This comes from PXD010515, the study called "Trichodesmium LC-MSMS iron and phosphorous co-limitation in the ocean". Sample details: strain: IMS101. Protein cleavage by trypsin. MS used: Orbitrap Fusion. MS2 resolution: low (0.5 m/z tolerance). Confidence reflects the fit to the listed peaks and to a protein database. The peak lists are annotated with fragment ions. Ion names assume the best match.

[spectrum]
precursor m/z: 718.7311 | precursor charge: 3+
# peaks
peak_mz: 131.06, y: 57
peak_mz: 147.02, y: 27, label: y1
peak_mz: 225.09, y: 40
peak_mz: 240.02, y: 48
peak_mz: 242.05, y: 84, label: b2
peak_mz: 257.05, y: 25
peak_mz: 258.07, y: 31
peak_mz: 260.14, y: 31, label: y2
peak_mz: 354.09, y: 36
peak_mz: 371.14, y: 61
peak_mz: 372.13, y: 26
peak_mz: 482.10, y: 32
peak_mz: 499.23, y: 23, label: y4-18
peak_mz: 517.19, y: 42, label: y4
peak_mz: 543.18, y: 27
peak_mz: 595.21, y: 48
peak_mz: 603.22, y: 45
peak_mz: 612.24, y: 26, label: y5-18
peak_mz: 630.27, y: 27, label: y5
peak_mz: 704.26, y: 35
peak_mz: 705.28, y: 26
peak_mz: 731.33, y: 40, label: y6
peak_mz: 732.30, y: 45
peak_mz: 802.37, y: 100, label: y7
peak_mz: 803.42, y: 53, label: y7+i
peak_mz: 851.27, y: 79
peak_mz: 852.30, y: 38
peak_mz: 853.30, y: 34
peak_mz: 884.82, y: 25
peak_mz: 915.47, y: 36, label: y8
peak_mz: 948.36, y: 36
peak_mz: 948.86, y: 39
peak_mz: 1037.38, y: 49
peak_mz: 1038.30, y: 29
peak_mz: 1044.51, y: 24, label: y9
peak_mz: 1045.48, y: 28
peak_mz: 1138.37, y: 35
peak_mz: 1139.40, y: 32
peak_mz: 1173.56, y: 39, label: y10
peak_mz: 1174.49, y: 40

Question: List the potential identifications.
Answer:
1. LQQQQNLKEEIATLQEIK [0.99]

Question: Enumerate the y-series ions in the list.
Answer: y1, y2, y4, y5, y6, y7, y8, y9 and y10.

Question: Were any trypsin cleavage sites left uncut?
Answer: Missed after K8; count 1.